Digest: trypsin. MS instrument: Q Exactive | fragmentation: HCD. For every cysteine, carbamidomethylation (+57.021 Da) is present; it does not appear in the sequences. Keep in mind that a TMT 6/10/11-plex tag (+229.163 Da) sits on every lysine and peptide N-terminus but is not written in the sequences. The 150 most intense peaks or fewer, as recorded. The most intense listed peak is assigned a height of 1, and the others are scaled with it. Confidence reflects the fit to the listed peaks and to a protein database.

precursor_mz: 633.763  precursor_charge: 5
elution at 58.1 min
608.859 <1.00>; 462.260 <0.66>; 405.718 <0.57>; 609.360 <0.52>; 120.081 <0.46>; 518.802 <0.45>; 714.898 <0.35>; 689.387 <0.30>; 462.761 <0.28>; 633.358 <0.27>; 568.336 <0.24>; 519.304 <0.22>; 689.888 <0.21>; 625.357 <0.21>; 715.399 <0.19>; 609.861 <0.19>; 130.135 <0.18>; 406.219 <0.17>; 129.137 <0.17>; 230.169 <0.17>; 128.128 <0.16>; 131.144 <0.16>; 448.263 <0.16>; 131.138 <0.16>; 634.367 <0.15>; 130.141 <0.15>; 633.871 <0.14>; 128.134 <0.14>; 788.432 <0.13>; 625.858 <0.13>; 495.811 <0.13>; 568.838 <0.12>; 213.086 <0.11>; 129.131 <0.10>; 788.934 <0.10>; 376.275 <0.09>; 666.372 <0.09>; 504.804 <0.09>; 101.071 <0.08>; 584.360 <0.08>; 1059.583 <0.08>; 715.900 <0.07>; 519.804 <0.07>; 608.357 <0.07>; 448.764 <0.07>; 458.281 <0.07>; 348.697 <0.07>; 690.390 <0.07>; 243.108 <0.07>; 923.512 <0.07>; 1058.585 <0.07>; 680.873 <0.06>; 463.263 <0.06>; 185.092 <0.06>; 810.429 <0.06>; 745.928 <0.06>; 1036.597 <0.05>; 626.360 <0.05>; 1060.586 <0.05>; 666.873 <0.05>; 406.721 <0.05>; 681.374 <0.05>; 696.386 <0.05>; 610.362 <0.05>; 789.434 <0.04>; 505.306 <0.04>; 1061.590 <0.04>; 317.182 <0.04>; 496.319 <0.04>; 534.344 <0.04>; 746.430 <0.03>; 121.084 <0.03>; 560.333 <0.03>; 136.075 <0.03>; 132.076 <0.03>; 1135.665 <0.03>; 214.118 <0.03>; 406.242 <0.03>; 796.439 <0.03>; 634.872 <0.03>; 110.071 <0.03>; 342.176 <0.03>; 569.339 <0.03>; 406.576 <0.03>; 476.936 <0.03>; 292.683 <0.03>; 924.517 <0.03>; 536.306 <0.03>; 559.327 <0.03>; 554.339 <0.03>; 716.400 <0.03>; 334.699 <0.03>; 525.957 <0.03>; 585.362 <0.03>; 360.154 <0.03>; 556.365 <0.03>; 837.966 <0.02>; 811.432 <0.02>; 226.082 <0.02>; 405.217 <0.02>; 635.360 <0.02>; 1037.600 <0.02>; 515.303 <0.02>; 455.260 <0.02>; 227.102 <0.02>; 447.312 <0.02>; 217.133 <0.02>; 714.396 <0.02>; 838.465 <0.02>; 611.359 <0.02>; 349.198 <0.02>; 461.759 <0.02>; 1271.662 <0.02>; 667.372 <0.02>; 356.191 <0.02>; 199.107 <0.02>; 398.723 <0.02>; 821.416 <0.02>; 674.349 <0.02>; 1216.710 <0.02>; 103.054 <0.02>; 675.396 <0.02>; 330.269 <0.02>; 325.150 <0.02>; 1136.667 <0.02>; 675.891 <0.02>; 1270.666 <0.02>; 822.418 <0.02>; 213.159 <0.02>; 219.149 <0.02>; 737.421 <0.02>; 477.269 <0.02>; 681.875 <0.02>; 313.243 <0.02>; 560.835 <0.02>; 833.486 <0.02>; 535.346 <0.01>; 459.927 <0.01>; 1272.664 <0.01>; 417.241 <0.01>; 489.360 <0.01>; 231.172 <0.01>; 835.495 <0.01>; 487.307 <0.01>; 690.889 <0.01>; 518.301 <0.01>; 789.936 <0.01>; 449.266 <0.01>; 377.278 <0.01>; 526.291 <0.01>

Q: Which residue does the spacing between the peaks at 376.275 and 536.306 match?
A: The interval measures 160.031 and matches cysteine (C) with carbamidomethylation, residue mass 160.031.

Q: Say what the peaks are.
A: 376.28 = y1 +K, 536.31 = y2 +C, 317.18 = y3(2+) +P, 495.81 = y4(2+) +K, 560.33 = y5(2+) +E, 1216.71 = y6 +P, 608.86 = y6(2+), 406.24 = y6(3+), 666.37 = y7(2+) +D, 714.90 = y8(2+) +P, 476.94 = y8(3+), 788.43 = y9(2+) +F, 525.96 = y9(3+), 837.97 = y10(2+) +V, 458.28 = b2 +ID, 559.33 = b3 +T, 696.39 = b4 +H, 348.70 = b4(2+), 810.43 = b5 +N, 405.72 = b5(2+), 923.51 = b6 +I, 462.26 = b6(2+), 1036.60 = b7 +I, 518.80 = b7(2+), 1135.67 = b8 +V, 568.34 = b8(2+), 625.36 = b9(2+) +N, 689.39 = b10(2+) +Q, 745.93 = b11(2+) +L, 680.87 = b10-NH3(2+), 737.42 = b11-NH3(2+), 185.09 = internal PD-CO, 199.11 = internal PE-CO, 213.09 = internal PD, 213.16 = internal IV, 214.12 = internal VN, 227.10 = internal PE, 243.11 = internal NQ, 342.18 = internal VNQ, 356.19 = internal NQL, 360.15 = internal FPD, 455.26 = internal IVNQ, 487.31 = internal EK, 584.36 = internal PEK, 796.44 = internal PDPEK, 101.07 = immonium Q, 110.07 = immonium H, 120.08 = immonium F, 230.17 = intact tag, 128.13 = reporter, 128.13 = reporter, 129.13 = reporter, 129.14 = reporter, 130.14 = reporter, 130.14 = reporter, 131.14 = reporter, 131.14 = reporter, 121.08 = immonium F 13C, 231.17 = intact tag 13C, 349.20 = b4(2+) 13C, 377.28 = y1 13C, 406.22 = b5(2+) 13C, 406.58 = y6(3+) 13C, 406.72 = b5(2+) 13C2, 462.76 = b6(2+) 13C, 463.26 = b6(2+) 13C2, 477.27 = y8(3+) 13C, 519.30 = b7(2+) 13C, 519.80 = b7(2+) 13C2, 526.29 = y9(3+) 13C, 560.84 = y5(2+) 13C, 568.84 = b8(2+) 13C, 569.34 = b8(2+) 13C2, 585.36 = internal PEK 13C, 609.36 = y6(2+) 13C, 609.86 = y6(2+) 13C2, 610.36 = y6(2+) 13C3, 625.86 = b9(2+) 13C, 626.36 = b9(2+) 13C2, 666.87 = y7(2+) 13C, 667.37 = y7(2+) 13C2, 681.37 = b10-NH3(2+) 13C, 681.88 = b10-NH3(2+) 13C2, 689.89 = b10(2+) 13C, 690.39 = b10(2+) 13C2, 690.89 = b10(2+) 13C3, 715.40 = y8(2+) 13C, 715.90 = y8(2+) 13C2, 716.40 = y8(2+) 13C3, 746.43 = b11(2+) 13C, 788.93 = y9(2+) 13C, 789.43 = y9(2+) 13C2, 789.94 = y9(2+) 13C3, 811.43 = b5 13C, 838.47 = y10(2+) 13C, 924.52 = b6 13C, 1037.60 = b7 13C, 1136.67 = b8 13C

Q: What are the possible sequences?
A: IDTHNIIVNQLVFPDPEKPCK
Posterior probability: 0.99